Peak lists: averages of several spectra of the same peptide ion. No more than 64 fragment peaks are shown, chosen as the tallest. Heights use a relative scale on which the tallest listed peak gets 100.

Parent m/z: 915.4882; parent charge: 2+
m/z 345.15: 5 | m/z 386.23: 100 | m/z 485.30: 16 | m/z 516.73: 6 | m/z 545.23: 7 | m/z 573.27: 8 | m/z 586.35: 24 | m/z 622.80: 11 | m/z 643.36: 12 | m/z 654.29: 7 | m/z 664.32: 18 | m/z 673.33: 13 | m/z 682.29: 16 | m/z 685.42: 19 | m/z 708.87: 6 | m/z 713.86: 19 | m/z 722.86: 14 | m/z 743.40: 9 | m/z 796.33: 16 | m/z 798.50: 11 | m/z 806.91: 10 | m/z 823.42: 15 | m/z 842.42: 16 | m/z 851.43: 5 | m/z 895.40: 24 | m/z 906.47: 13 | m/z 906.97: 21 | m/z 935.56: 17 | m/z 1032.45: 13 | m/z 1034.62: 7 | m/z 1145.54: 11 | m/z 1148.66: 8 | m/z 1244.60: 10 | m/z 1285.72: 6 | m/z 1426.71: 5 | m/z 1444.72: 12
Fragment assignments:
* 386.23 = y4
* 485.30 = y5 +V
* 586.35 = y6 +T
* 685.42 = y7 +V
* 798.50 = y8 +L
* 935.56 = y9 +H
* 1034.62 = y10 +V
* 1148.66 = y11 +N
* 1285.72 = y12 +H
* 643.36 = y12++
* 743.40 = y14++ +AE
* 823.42 = y15++ +C[Carbamidomethyl]
* 345.15 = b3 +ALC[Carbamidomethyl]
* 545.23 = b5 +AE
* 682.29 = b6 +H
* 796.33 = b7 +N
* 895.40 = b8 +V
* 1032.45 = b9 +H
* 516.73 = b9++
* 1145.54 = b10 +L
* 573.27 = b10++
* 1244.60 = b11 +V
* 622.80 = b11++
* 673.33 = b12++ +T
* 1444.72 = b13 +V
* 722.86 = b13++
* 806.91 = b15++ +PA
* 842.42 = b16++ +A
* 664.32 = b12-H2O++
* 1426.71 = b13-H2O
* 713.86 = b13-H2O++
* 654.29 = a6
* 906.47 = precursor-H2O++
* 906.97 = precursor-NH3++
Peptide: ALC[Carbamidomethyl]AEHNVHLVTVPAAK
Confidence: 99%
Modifications: carbamidomethylation on C3
Theoretical neutral mass: 1828.9618 Da
Bond coverage: 13 of 16
Stretches of unproven order: A1-L2, A4-E5, P14-A15

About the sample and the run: Sample: Zea mays. Fragmentation: CID.